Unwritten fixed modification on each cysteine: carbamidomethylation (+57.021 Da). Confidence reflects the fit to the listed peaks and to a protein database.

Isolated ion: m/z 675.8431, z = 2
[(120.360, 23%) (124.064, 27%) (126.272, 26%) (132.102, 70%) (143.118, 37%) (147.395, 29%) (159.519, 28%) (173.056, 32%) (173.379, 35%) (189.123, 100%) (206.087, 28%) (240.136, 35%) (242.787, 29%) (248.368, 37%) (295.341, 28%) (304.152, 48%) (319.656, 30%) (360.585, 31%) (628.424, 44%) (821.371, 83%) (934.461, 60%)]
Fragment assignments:
132.102: y1 +L
189.123: y2 +G
304.152: y3 +D
821.371: b7
934.461: b8 +L
173.056: internal DG
Best match: ITQYADELLDGL (90%)
Formula: C60H95N13O22
Theoretical neutral mass: 1349.6715 Da
Matched intensity: 46%
Measured neutral mass: 1349.672 Da
Order taken from the database: I1-E7

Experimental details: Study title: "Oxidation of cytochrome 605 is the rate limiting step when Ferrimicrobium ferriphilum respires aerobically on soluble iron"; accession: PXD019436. organism=Ferrimicrobium acidiphilum DSM 19497. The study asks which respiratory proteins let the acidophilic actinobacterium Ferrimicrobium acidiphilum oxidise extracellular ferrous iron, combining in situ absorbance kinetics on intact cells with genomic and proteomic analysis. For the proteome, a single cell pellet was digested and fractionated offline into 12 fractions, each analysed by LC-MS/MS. Sample conditions: strain: DSM 19497; material: cells. The peptides result from digestion with trypsin. Which instrument and fragmentation? Orbitrap Fusion and HCD.